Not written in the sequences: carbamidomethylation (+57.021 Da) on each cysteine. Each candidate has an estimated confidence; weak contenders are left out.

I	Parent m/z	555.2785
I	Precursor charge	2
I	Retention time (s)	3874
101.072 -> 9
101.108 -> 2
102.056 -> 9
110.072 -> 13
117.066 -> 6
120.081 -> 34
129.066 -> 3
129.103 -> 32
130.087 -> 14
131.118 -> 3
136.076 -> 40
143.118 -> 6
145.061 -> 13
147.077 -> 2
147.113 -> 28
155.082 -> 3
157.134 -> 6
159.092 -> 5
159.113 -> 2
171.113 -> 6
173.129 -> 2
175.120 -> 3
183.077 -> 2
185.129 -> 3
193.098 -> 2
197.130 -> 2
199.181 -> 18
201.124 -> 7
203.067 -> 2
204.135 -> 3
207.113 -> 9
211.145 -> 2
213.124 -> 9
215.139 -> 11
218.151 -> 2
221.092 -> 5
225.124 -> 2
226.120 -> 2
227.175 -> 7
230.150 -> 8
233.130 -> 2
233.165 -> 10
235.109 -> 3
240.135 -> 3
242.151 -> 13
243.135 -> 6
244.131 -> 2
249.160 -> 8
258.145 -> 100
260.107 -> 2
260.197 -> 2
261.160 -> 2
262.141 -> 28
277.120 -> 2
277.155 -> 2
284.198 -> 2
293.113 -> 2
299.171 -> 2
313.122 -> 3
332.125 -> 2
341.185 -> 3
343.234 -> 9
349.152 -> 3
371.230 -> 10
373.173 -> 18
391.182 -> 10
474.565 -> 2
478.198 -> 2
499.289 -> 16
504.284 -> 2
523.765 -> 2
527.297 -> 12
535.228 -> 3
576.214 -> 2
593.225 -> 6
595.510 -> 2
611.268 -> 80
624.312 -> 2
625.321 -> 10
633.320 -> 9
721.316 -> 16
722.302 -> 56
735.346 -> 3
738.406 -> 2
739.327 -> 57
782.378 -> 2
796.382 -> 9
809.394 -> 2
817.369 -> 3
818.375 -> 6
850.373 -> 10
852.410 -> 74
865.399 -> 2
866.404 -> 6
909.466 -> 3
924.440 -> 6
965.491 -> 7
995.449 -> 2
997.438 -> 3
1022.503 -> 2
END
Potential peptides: {"SGLLQGYEDK": 0.99}
PTMs: none; Intensity explained: 71%; Protein: Ankyrin repeat domain-containing protein 50 (ANKRD50, Q9ULJ7); Precursor neutral mass: 1108.542 Da
Fragment ions:
101.072 Q immonium
101.108 K immonium
102.056 E immonium
117.066 a2
129.103 y1-H2O
130.087 y1-NH3
136.076 Y immonium
143.118 int(GL-CO)
145.061 b2
147.113 y1
171.113 int(GL)
193.098 int(GY-CO)
199.181 int(LL-CO)
221.092 int(GY)
227.175 int(LL)
230.150 a3
240.135 b3-H2O
242.151 int(LQ)
244.131 y2-H2O
258.145 b3
262.141 y2
284.198 int(GLL)
293.113 int(YE)
299.171 int(LQG)
343.234 a4
349.152 int(QGY)
371.230 b4
373.173 y3-H2O
391.182 y3
478.198 int(QGYE)
499.289 b5
611.268 y5
721.316 y6-H2O
722.302 y6-NH3
739.327 y6
852.410 y7
965.491 y8

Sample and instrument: The biological source of the sample is Homo sapiens. The sample was digested using trypsin. Fragmentation = HCD.